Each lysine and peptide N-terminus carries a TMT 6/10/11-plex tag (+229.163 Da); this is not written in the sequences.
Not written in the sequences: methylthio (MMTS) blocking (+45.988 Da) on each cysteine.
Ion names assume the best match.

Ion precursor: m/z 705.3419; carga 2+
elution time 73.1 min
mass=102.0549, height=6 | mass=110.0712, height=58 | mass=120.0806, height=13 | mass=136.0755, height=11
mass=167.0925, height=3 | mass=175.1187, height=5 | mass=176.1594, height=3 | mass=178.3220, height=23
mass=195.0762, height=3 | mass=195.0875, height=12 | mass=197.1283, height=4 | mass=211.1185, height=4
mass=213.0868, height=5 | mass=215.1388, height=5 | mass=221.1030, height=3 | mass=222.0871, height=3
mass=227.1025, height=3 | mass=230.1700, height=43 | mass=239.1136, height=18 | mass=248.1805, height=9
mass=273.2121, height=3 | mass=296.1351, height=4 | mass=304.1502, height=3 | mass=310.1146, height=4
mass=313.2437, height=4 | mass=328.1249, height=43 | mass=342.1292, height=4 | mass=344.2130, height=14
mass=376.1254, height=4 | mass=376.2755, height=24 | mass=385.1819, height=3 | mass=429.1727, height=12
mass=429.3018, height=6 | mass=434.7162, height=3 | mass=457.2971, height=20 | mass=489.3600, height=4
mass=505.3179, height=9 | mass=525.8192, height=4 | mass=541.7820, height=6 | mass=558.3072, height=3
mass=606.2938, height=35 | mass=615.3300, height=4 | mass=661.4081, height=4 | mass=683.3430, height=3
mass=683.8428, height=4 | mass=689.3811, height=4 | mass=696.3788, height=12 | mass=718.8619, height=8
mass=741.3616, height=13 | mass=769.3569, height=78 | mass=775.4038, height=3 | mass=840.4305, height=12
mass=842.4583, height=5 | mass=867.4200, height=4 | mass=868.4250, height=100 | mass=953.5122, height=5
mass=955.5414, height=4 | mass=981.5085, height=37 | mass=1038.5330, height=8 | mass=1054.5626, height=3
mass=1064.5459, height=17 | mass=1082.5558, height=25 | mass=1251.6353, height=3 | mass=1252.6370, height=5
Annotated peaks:
y3 +HGD: 328.1249
y4 +T: 429.1727
b1 +N: 344.2130
b2 +I: 457.2971
b3 +C: 606.2938
b4 +Y: 769.3569
b5 +V: 868.4250
b6 +I: 981.5085
b7 +T: 1082.5558
y3-H2O: 310.1146
b7-H2O: 1064.5459
a2: 429.3018
a4: 741.3616
a5: 840.4305
a6: 953.5122
a7: 1054.5626
HG-CO internal: 167.0925
HG internal: 195.0875
IT-H2O internal: 197.1283
TH-CO internal: 211.1185
IT internal: 215.1388
TH-H2O internal: 221.1030
TH internal: 239.1136
THG internal: 296.1351
H immonium: 110.0712
Y immonium: 136.0755
cleaved tag: 230.1700
What it could be:
1. NICYVITHGD (99%)
Modifications: only the fixed ones | Molecular formula: C58[13C]4H97N14[15N]O18S2 | Explained intensity: 73% | Bond coverage: 7 of 9 | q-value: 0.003 | Neutral mass: 1408.669 Da | Cleavage: one end was not made by the enzyme | Order taken from the database: H8-D10

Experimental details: Biological source: Mus musculus. Conditions of this sample: strain: C57BL/6J; material: quadriceps muscle; extract: TiO2 phosphopeptide enrichment (acetyl-lysine flow-through); sex: male; mixed groups: young, aged, aged + Corylin, pooled reference. The peptides result from digestion with trypsin. What were the spectra measured on? Orbitrap Fusion Lumos.